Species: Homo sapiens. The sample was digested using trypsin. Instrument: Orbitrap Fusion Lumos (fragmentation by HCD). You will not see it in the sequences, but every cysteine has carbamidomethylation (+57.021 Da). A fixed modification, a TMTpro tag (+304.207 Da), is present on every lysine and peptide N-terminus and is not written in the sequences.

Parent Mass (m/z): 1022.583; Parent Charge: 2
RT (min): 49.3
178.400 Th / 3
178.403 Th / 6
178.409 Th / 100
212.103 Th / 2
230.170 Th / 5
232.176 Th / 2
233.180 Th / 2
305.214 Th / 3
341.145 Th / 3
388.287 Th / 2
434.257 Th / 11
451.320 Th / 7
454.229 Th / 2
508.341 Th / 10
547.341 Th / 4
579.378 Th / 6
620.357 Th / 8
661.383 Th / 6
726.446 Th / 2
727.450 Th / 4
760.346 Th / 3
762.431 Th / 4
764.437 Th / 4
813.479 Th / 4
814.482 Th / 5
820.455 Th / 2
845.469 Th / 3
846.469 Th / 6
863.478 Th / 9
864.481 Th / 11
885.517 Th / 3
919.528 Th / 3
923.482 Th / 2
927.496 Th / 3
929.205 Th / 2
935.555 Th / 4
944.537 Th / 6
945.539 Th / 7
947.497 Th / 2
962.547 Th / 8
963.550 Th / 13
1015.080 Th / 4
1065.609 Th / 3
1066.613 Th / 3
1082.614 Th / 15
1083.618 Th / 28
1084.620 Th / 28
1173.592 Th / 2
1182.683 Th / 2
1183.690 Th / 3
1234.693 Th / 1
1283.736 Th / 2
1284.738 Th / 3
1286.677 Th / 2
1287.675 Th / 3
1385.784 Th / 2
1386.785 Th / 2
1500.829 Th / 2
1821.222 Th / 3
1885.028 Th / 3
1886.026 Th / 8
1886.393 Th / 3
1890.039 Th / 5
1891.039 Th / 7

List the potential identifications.
ELNTTVPTASFAGK - 99%

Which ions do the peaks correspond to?
305.21  tag ion
434.26  b1+
451.32  y1+
508.34  y2+
547.34  b2+
579.38  y3+
661.38  b3+
726.45  y4+
762.43  b4+
813.48  y5+
845.47  b5-H2O+
863.48  b5+
944.54  b6-H2O+
962.55  b6+
1082.61  y8+

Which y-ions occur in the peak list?
y1, y2, y3, y4, y5 and y8.

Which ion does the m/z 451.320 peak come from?
For m/z 451.320, the assignment is y1+: the last residue (K), charge 1+.

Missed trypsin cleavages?
The peptide contains none.